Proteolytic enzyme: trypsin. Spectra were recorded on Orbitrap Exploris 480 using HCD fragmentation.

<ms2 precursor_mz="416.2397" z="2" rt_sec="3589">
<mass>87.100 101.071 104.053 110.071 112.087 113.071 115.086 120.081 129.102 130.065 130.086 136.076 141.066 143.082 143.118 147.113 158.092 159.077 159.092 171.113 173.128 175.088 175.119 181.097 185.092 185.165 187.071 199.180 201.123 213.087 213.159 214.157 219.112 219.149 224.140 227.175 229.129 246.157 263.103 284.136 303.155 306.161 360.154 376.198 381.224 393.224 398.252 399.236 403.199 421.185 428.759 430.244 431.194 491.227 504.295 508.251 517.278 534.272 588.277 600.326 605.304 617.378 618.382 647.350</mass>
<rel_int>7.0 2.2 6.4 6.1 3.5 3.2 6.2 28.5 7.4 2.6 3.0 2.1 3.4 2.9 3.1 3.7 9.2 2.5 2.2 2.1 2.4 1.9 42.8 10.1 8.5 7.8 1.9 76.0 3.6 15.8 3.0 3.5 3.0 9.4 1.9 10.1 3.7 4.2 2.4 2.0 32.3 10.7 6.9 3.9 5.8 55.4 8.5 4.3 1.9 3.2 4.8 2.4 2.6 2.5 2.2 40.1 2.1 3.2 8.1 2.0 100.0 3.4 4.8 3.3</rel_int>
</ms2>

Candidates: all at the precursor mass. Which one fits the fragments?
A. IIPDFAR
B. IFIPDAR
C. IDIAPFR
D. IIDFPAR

A; IIPDFAR. A count of matched b and y ions gives 7 for A, 2 for B, 1 for C and 5 for D.

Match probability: 99%
Interpreted peaks: 605.304 y5 | 199.180 a2 | 393.224 y3 | 175.119 y1 | 508.251 y4 | 303.155 y5++ | 120.081 imm(F) | 213.087 internal PD | 227.175 b2 | 158.092 y1-NH3 | 185.092 internal PD-CO | 588.277 y5-NH3 | 360.154 internal PDF | 246.157 y2 | 376.198 y3-NH3 | 229.129 y2-NH3 | 112.087 imm(R-NH3) | 219.112 internal FA | 431.194 internal PDFA | 491.227 y4-NH3 | 263.103 internal DF